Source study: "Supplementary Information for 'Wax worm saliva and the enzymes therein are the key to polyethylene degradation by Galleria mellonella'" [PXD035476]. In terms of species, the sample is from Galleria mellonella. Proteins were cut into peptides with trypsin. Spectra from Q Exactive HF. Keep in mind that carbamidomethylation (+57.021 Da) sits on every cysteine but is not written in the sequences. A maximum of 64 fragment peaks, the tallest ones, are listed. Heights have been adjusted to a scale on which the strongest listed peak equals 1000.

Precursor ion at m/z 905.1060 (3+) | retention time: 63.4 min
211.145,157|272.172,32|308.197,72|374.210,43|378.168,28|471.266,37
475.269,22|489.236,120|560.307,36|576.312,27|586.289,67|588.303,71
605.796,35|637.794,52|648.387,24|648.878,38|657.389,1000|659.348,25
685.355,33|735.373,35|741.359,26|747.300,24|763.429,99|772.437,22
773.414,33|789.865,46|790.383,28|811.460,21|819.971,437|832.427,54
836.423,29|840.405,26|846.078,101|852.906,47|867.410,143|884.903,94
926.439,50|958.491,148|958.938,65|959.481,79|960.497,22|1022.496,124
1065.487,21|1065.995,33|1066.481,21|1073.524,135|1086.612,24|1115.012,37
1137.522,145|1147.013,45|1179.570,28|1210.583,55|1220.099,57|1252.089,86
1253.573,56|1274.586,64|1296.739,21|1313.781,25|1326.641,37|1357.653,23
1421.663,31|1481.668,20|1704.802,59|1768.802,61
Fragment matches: 1137.522: y10, 1274.586: y11, 637.794: y11^2, 1421.663: y12, 1768.802: y15, 884.903: y15^2, 1065.487: y18^2, 1147.013: y19^2, 1252.089: y21^2, 867.410: y22^3, 211.145: b2, 308.197: b3, 1065.995: y18^2 M+1
Possible sequences:
- IPPIYDVFPSYFHNGEIYDDSPK [probable]
Modifications: none; Monoisotopic mass: 2712.2748 Da; Precursor error: +7.9 ppm; Intensity explained: 21%; Bonds covered: 9 of 22; Protein match: Hexamerin (Lhp82, Q24997); Protein positions: 158-180; Species: Galleria mellonella; Precursor neutral mass: 2712.296 Da; Stretches of unproven order: D6-F8, P9-Y11, N14-K23